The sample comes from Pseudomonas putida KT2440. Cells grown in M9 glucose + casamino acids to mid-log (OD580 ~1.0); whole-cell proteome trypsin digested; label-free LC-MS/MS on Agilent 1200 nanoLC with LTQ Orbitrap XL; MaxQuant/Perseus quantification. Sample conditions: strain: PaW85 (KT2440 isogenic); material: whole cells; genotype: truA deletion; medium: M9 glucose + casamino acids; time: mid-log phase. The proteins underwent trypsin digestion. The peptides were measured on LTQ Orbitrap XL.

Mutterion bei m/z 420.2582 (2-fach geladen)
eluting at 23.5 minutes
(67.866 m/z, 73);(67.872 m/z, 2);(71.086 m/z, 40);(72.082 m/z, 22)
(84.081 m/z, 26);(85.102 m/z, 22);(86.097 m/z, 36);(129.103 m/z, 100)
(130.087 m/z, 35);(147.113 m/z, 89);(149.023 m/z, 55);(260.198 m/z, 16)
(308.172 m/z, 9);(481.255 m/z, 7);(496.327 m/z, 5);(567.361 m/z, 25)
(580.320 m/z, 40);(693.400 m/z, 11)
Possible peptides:
- SGKAHVIK (prob. 99%)
Modified residues: none
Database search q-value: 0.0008
Source protein: GMP synthase [glutamine-hydrolyzing] (guaA, Q88P21)
Position in protein: 349-356
Measured neutral mass: 838.502 Da
Stretches of unproven order: S1-K3
Identified fragments: 129.103 [y(1)-H2O]; 147.113 [y(1)]; 580.320 [b(6)]; 86.097 [immonium L/I]; 130.087 [y(1)-NH3]; 84.081 [immonium K-NH3]; 567.361 [y(5)]; 72.082 [immonium V]; 260.198 [y(2)]; 693.400 [b(7)]; 308.172 [internal AHV]; 481.255 [b(5)]; 496.327 [y(4)]